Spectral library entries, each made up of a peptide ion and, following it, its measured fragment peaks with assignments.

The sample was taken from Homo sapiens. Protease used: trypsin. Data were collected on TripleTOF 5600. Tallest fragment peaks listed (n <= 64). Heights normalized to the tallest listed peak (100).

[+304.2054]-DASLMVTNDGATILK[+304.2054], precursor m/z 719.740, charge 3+
101.074 7
104.056 8
143.103 8
145.106 9
147.109 7
149.117 5
185.085 8
187.143 13 int TI-CO
201.182 31
203.091 7
203.126 5
203.184 10
205.192 6
212.104 4
215.138 9 int TI
216.099 7 int TN
219.195 24
221.196 9
223.199 5
230.080 6
230.122 4
264.105 16
287.103 7
295.144 5
305.211 7 intact tag
322.225 4
323.220 21
331.132 11
346.216 5
371.124 4
379.157 55
381.161 4
397.164 6
418.298 7
420.242 26 b1
424.149 4
441.175 5
451.316 61 y1
491.275 16 b2
511.791 4
542.224 4
560.304 15 b3-H2O
563.399 6
564.400 100 y2
578.311 24 b3
626.323 4
663.394 9 a4
673.387 19 b4-H2O
677.492 18 y3
690.393 8
691.395 47 b4
778.532 19 y4
794.444 9
821.424 4
822.432 74 b5
893.511 4 a6
906.588 7 y6
921.500 30 b6
923.529 5
1004.546 4 b7-H2O
1022.571 10
1136.592 4 b8
1251.618 4 b9
1462.721 4 b12-H2O
ID confidence: 99%

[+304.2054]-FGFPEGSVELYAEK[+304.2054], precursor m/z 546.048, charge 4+
136.077 100 imm. Y
141.098 10
143.105 22
145.103 16
159.094 12
201.183 41
203.183 17
205.196 8
219.195 34
227.103 18 int PE
229.123 10
258.155 8
259.099 10
284.123 13 int PEG
305.208 18
353.156 15
355.160 10
376.253 12
418.302 23
433.271 8
451.320 56 y1
452.284 26 b1
509.303 67 b2
531.377 20
553.271 12
554.296 8
562.328 10
580.352 28 y2
628.371 20 a3
645.420 10
651.403 21 y3
652.367 8
656.370 41 b3
657.346 8
657.393 13
666.368 7
695.346 7
710.382 6
712.337 13
726.246 6
726.307 7
774.412 8
774.476 9
775.470 2
855.476 3
873.545 5
937.486 5
939.483 7 b6
941.388 4
943.335 3
1008.445 3
1008.532 10
1009.501 3
1026.539 7 b7
1027.515 3
1107.651 3
1125.607 2 b8
1412.815 2
ID confidence: 99%

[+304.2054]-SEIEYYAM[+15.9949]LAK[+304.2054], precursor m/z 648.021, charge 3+
102.056 13 imm. E
129.104 7
130.063 13
132.082 7
136.077 100 imm. Y
141.101 21
143.107 15
145.112 23
147.111 11
149.116 12
158.087 12
159.092 14
169.137 7
175.119 21
201.182 59
202.052 6
203.183 11
205.189 12
219.195 44
221.191 8
223.199 8
231.123 6
233.135 9
243.118 7
245.131 6
261.129 6
299.138 12
304.163 7
305.207 18
371.197 7
374.242 6
376.247 7
392.232 6
404.267 6
418.300 20
419.251 11
433.267 7
442.180 10
451.317 85 y1
467.260 6
468.276 12
493.283 7 a2
519.347 10
521.281 32 b2
522.357 54 y2
548.319 12
555.269 7
564.403 36
602.386 6
620.342 8
634.360 16 b3
635.443 21 y3
646.391 7
697.399 5
724.381 9
745.406 6 b4-H2O
763.419 52 b4
782.474 6 y4
832.532 5
887.419 7
926.464 26 b5
927.495 15
1094.490 6
1295.626 30
ID confidence: 99%